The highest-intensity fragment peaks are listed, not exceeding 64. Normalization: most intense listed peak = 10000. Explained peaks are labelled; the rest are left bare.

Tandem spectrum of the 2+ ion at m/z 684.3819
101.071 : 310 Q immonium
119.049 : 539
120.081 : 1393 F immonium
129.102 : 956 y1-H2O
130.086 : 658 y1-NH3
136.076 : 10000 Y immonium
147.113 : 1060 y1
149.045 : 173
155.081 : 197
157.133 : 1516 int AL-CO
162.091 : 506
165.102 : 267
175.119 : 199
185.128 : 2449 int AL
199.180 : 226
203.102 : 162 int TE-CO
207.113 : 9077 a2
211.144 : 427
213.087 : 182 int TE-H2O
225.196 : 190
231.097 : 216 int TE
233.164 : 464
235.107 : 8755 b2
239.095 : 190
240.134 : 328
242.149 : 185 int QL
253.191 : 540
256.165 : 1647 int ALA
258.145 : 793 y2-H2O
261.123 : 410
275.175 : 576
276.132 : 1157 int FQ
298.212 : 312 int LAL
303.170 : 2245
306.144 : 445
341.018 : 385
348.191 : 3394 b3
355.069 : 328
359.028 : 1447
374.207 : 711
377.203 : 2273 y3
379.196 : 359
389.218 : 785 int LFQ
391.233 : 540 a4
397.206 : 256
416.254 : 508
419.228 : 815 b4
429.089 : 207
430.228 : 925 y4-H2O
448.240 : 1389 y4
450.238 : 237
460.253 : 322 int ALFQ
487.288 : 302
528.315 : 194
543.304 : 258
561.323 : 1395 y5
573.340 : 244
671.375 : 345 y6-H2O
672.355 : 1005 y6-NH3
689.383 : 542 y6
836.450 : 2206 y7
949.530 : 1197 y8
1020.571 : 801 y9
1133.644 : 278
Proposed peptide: YALALFQLATEK, probability 99%
Mods: none
Molecular formula: C65H102N14O18
Calculated mass: 1366.7497 Da
Explained intensity: 81%
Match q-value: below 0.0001
Source protein: ATP synthase subunit delta (atpH, A0A0B6A7Z2)
Location: 10-21
Protein's organism: Priestia megaterium
Measured neutral mass: 1366.749 Da

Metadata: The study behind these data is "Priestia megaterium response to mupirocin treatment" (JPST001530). The sample is from Priestia megaterium NBRC 15308 = ATCC 14581. Experimental condition: strain: NBRC 15308 (ATCC 14581). The peptides result from digestion with trypsin. Analysis was carried out on Q Exactive.